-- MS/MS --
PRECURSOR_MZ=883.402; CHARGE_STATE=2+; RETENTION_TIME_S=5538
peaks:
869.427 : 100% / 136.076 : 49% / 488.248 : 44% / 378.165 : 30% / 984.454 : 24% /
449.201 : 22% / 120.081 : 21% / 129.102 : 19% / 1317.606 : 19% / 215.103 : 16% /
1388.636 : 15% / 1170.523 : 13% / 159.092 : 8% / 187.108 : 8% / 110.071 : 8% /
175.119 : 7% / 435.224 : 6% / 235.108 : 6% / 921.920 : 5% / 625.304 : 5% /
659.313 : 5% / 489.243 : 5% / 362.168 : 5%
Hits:
* DVYAFWDPFHPSER - 99%
Mods: none; Elemental formula: C84H108N20O23; Theoretical neutral mass: 1764.7896 Da; Share of listed intensity explained: 92%; Backbone bonds with an ion: 9 of 13; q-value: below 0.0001
Marked peaks: immonium H (110.071), immonium F (120.081), immonium Y (136.076), immonium W (159.092), y1+ (175.119), a2+ (187.108), b2+ (215.103), internal YA (235.108), b3+ (378.165), y7++ (435.224), b4+ (449.201), y4+ (488.248), y5+ (625.304), y10++ (659.313), y7+ (869.427), y8+ (984.454), y9+ (1170.523), y10+ (1317.606), y11+ (1388.636)

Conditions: In terms of species, the sample is from Solanum lycopersicum. Sample details: strain: Micro-Tom; material: stamens from 10 mm floral buds. Enzymatic digestion was performed using trypsin. Data were collected on Q Exactive.